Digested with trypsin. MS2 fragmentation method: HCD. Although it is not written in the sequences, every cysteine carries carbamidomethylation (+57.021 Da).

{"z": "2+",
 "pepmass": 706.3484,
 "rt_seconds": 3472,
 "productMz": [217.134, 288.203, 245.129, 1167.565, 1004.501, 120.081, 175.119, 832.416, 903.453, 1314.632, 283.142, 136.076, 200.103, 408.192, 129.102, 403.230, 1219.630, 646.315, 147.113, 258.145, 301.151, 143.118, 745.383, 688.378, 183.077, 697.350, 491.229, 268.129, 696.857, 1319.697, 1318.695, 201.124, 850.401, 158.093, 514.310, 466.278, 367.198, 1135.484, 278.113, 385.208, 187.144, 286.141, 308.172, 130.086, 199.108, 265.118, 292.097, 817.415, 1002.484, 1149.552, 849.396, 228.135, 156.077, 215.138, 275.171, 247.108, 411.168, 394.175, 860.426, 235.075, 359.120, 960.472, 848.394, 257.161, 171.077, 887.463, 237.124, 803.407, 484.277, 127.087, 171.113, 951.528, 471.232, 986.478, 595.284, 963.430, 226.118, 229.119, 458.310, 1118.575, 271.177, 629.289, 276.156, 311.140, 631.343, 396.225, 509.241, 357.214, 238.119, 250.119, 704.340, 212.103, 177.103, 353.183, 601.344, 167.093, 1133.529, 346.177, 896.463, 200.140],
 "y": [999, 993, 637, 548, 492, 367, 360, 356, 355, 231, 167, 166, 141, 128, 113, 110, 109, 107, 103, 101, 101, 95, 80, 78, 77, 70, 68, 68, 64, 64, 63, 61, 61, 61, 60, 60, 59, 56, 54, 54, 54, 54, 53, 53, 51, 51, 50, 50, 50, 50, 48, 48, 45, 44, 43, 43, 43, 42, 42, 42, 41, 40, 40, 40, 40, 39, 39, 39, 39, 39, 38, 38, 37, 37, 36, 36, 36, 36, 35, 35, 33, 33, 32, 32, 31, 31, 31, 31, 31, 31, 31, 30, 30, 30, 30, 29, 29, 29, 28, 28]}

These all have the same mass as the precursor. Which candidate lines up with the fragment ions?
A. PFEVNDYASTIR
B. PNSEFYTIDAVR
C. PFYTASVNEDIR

C. Match counts for b and y ions: 5 for A, 3 for B and 13 for C.

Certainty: 0.99
Fragment matches: immonium F 120.081, immonium Y 136.076, y1-NH3+ 158.093, y1+ 175.119, internal DI-CO 201.124, a2+ 217.134, internal DI 229.119, internal YT-CO 237.124, b2+ 245.129, internal YT-H2O 247.108, internal ASV 258.145, internal YT 265.118, y2-NH3+ 271.177, internal FY-CO 283.142, y2+ 288.203, internal SVN 301.151, internal FY 311.140, internal NED 359.120, y3+ 403.230, b3+ 408.192, b4-H2O+ 491.229, b4+ 509.241, y5-NH3+ 629.289, y5+ 646.315, y6+ 745.383, y7+ 832.416, y8+ 903.453, y9+ 1004.501, y10-H2O+ 1149.552, y10+ 1167.565, y11+ 1314.632